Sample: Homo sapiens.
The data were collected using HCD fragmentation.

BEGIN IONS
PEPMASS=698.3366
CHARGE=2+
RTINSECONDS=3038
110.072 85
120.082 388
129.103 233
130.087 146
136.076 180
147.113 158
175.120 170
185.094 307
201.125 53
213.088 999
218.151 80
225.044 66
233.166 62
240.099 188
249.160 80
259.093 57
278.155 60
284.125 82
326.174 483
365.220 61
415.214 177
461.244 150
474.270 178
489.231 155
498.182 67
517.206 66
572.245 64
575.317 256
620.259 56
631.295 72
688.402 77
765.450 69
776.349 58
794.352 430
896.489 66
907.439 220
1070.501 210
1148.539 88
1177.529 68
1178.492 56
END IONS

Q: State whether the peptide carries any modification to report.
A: No reportable modification.

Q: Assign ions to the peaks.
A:
m/z 147.113: y1 +K
m/z 278.155: y2 +M
m/z 415.214: y3 +H
m/z 631.295: y5 +TD
m/z 794.352: y6 +Y
m/z 907.439: y7 +I
m/z 1070.501: y8 +Y
m/z 213.088: b2 +PD
m/z 326.174: b3 +I
m/z 129.103: y1-H2O
m/z 130.087: y1-NH3
m/z 776.349: y6-H2O
m/z 185.094: a2
m/z 517.206: int(YTDH)
m/z 110.072: imm(H)
m/z 136.076: imm(Y)

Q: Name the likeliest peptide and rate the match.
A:
- PDIYIYTDHMK [99%]